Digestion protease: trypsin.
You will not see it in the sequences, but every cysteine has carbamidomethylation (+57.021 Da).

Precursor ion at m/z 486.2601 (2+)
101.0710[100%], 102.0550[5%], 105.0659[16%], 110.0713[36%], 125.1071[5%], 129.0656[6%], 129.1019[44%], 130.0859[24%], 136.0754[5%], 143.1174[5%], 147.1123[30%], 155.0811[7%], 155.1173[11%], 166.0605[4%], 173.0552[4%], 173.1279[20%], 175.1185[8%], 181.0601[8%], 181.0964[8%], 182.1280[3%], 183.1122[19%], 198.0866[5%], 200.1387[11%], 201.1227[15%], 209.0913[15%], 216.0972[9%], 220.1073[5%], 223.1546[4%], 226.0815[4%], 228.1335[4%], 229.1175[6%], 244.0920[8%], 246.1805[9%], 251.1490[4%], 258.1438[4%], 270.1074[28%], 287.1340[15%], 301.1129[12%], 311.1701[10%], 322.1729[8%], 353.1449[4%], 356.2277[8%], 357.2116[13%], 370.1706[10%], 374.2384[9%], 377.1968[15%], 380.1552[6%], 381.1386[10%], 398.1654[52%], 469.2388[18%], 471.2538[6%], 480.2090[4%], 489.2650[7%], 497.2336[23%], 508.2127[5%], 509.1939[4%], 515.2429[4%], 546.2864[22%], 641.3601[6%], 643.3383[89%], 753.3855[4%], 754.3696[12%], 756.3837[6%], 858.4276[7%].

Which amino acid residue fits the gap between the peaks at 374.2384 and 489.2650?
The observed gap, 115.0266, agrees with the residue mass of aspartate (D), 115.0269.

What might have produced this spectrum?
- LSQPGDQVK: almost certain, 99%

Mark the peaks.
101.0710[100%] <imm. Q>, 102.0550[5%] <none>, 105.0659[16%] <none>, 110.0713[36%] <none>, 125.1071[5%] <none>, 129.0656[6%] <none>, 129.1019[44%] <y1-H2O>, 130.0859[24%] <y1-NH3>, 136.0754[5%] <none>, 143.1174[5%] <none>, 147.1123[30%] <y1>, 155.0811[7%] <none>, 155.1173[11%] <none>, 166.0605[4%] <none>, 173.0552[4%] <none>, 173.1279[20%] <a2>, 175.1185[8%] <none>, 181.0601[8%] <none>, 181.0964[8%] <none>, 182.1280[3%] <none>, 183.1122[19%] <b2-H2O>, 198.0866[5%] <none>, 200.1387[11%] <none>, 201.1227[15%] <b2>, 209.0913[15%] <none>, 216.0972[9%] <none>, 220.1073[5%] <none>, 223.1546[4%] <none>, 226.0815[4%] <none>, 228.1335[4%] <none>, 229.1175[6%] <none>, 244.0920[8%] <none>, 246.1805[9%] <y2>, 251.1490[4%] <none>, 258.1438[4%] <none>, 270.1074[28%] <PGD internal>, 287.1340[15%] <none>, 301.1129[12%] <GDQ internal>, 311.1701[10%] <b3-H2O>, 322.1729[8%] <y6^2>, 353.1449[4%] <none>, 356.2277[8%] <y3-H2O>, 357.2116[13%] <y3-NH3>, 370.1706[10%] <SQPG internal>, 374.2384[9%] <y3>, 377.1968[15%] <y7-H2O^2>, 380.1552[6%] <none>, 381.1386[10%] <none>, 398.1654[52%] <QPGD internal>, 469.2388[18%] <none>, 471.2538[6%] <y4-H2O>, 480.2090[4%] <none>, 489.2650[7%] <y4>, 497.2336[23%] <PGDQV internal>, 508.2127[5%] <none>, 509.1939[4%] <none>, 515.2429[4%] <none>, 546.2864[22%] <y5>, 641.3601[6%] <none>, 643.3383[89%] <y6>, 753.3855[4%] <y7-H2O>, 754.3696[12%] <y7-NH3>, 756.3837[6%] <none>, 858.4276[7%] <y8>.

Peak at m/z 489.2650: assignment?
m/z 489.2650 represents y4, namely the last 4 residues (DQVK), charge 1+.

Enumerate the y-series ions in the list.
y1, y2, y3, y4, y5, y6 and y8.